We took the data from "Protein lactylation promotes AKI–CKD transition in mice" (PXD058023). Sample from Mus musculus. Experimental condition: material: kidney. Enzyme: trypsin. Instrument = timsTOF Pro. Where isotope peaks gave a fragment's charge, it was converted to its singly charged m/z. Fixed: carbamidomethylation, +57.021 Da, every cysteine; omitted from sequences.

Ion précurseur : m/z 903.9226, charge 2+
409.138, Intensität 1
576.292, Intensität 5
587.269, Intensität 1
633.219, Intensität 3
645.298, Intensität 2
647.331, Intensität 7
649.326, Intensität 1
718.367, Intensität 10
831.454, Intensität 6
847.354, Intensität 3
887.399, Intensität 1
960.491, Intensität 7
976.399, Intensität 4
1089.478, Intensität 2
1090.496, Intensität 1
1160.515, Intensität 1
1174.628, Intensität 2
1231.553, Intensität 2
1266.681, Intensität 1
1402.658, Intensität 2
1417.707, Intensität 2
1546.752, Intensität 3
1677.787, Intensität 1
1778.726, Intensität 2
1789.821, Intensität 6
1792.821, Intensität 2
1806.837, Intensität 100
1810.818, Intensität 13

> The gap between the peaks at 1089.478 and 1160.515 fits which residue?
The step is 71.037; alanine (A) has residue mass 71.037 and matches it.

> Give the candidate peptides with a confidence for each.
MEENEK(+86.04)ELAACQLR [probable, 90%]

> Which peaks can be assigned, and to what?
  1806.837 parent
  718.367 y6
  647.331 y5
  960.491 y8
  831.454 y7
  576.292 y4
  976.399 b7
  1546.752 y12
  633.219 b5
  847.354 b6
  1417.707 y11
  1089.478 b8
  1174.628 y9
  1231.553 b10
  1160.515 b9
  587.269 internal ENEK(+86.04)

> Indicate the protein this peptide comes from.
Kinesin-1 heavy chain (Kif5b, Q61768), residues 622 to 635.

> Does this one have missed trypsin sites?
No site was missed.

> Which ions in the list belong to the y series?
y4, y5, y6, y7, y8, y9, y11 and y12.